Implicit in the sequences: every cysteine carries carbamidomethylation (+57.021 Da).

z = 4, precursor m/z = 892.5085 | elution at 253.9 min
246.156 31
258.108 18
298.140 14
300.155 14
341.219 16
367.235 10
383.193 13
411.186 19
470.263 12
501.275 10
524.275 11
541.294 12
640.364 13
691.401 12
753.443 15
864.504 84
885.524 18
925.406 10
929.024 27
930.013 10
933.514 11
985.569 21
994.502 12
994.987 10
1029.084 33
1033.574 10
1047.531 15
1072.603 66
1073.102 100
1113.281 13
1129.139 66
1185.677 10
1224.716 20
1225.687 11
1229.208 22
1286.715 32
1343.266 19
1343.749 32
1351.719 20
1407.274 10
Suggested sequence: VLQEGLLQLDSILSSLEPLHRPIESPGGSVLLR at M+1 (prob. 90%)
Chemical formula: C159H269N43O49
Theoretical neutral mass: 3564.9879 Da
Bond coverage: 16 of 32
Source protein: E3 ubiquitin-protein ligase HUWE1 (HUWE1, Q7Z6Z7)
Measured neutral mass: 3566.005 Da (M+1 peak)
Residues whose order the peaks leave open: V1-Q3, G5-L6, P18-R21, P22-E24, S25-R33
Explained peaks:
1073.10: y20^2+ isotope
864.50: y16^2+
1072.60: y20^2+
1129.14: y21^2+
1029.08: y19^2+
1286.72: y24^2+
929.02: y17^2+
1229.21: y23^2+
985.57: y18^2+
1224.72: y12
1343.27: y25^2+
258.11: int. QE
885.52: y9
341.22: b3
753.44: b7
300.16: int. EGL
640.36: b6
470.26: b4
524.28: int. PIESP
1407.27: y26^2+
1185.68: y22^2+

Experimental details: The sample material stems from Homo sapiens. Digestion: trypsin. Fragment ions were generated by HCD.